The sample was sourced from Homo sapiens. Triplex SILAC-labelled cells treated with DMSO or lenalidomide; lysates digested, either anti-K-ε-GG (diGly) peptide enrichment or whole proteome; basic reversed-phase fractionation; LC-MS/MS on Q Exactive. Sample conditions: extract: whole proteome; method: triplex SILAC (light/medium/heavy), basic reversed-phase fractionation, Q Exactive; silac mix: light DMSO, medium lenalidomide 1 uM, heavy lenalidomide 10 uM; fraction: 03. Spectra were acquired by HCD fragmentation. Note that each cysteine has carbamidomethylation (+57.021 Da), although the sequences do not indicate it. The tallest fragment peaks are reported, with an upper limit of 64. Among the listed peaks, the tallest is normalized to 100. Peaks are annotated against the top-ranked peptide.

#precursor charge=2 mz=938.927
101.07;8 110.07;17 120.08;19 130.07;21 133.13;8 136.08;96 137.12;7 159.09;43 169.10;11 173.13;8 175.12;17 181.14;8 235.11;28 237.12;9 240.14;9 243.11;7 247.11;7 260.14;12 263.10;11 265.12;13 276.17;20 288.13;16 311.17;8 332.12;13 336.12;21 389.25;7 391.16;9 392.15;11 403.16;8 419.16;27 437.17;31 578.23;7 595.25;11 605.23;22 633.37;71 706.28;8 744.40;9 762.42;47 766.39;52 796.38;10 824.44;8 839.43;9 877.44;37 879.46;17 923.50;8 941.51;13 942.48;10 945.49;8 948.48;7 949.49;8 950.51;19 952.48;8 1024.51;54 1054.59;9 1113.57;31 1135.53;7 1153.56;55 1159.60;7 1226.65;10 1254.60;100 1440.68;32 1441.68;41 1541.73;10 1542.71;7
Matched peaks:
* 1254.60 = y10
* 136.08 = Imm-Y
* 633.37 = y5
* 1153.56 = y9
* 1024.51 = y8
* 762.42 = y6
* 159.09 = Imm-W
* 1441.68 = y11 13C
* 877.44 = y7
* 1440.68 = y11
* 437.17 = b4
* 235.11 = FD-28 internal
* 419.16 = b4-18
* 605.23 = b5-18
* 336.12 = b3
* 276.17 = y2
* 120.08 = Imm-F
* 175.12 = y1
* 288.13 = TW internal
* 265.12 = YT internal
* 260.14 = TW-28 internal
* 392.15 = EFD internal
* 263.10 = FD internal
* 1541.73 = y12
* 237.12 = YT-28 internal
* 744.40 = y6-18
* 706.28 = b6-18
* 389.25 = y3
* 247.11 = YT-18 internal
Likeliest peptide: GDYTWTEFDEPFLTR, confident
PTMs: none
Elemental formula: C87H117N19O28
Monoisotopic mass: 1875.8315 Da
Neutral mass: 1875.839 Da
Stretches of unproven order: G1-Y3, P11-F12